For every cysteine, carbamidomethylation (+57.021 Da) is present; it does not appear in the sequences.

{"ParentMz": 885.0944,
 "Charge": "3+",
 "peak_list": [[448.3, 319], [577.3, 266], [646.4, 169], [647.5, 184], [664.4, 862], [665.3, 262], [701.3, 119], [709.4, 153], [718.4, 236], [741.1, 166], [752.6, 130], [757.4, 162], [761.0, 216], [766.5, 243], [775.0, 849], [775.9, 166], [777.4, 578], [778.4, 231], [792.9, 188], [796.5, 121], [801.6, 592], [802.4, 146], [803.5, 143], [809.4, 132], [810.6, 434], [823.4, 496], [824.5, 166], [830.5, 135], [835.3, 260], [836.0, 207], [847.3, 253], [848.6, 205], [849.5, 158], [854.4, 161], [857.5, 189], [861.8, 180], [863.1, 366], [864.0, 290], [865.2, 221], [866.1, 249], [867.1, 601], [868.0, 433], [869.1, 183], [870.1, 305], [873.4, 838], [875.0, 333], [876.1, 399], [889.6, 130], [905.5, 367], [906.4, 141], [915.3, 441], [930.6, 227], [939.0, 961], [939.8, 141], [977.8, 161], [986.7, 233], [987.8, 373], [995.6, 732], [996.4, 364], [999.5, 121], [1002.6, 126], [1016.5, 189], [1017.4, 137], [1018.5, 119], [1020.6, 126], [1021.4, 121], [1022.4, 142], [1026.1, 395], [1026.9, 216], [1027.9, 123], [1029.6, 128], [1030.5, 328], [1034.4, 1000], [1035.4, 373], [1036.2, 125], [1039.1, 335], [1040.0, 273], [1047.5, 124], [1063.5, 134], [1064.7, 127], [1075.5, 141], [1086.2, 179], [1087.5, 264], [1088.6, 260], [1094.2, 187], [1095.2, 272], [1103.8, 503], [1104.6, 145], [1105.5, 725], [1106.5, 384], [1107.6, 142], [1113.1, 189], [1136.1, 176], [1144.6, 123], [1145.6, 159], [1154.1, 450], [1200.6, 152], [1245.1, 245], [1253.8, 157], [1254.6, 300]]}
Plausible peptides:
  TSDNSLTKSEEENLAEQLSETSLK (confident, 99%)
Chemical formula: C108H181N29O48
Explained intensity: 41%
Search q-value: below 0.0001
Taxon: Magallana gigas
Precursor neutral mass: 2652.261 Da
Identified fragments: y4 (448.3), y5 (577.3), y6 (664.4), y6 M+1 (665.3), b13(2+) (718.4), b14(2+) (775.0), y7 (777.4), y7 M+1 (778.4), b15(2+) (810.6), b8 (847.3), b16(2+) (875.0), y8 (905.5), y8 M+1 (906.4), b17(2+) (939.0), b18(2+) (995.6), y9-H2O (1016.5), y9-H2O M+1 (1017.4), y9 (1034.4), y9 M+1 (1035.4), b19(2+) (1039.1), b10 (1063.5), y10-H2O (1087.5), b20(2+) (1103.8), y10 (1105.5), y10 M+1 (1106.5), b21(2+) (1154.1), y11-H2O (1200.6)

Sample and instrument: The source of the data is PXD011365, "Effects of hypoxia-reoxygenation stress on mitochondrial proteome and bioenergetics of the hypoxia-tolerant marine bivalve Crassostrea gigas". The sample analysed here came from Magallana gigas. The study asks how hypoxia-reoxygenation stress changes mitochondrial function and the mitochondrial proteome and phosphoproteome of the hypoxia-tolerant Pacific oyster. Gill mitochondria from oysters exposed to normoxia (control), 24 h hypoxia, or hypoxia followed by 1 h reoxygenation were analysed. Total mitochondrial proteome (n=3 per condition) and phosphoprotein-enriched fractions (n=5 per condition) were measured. Digest: trypsin. The fragment scans are low resolution (about ±0.5 m/z).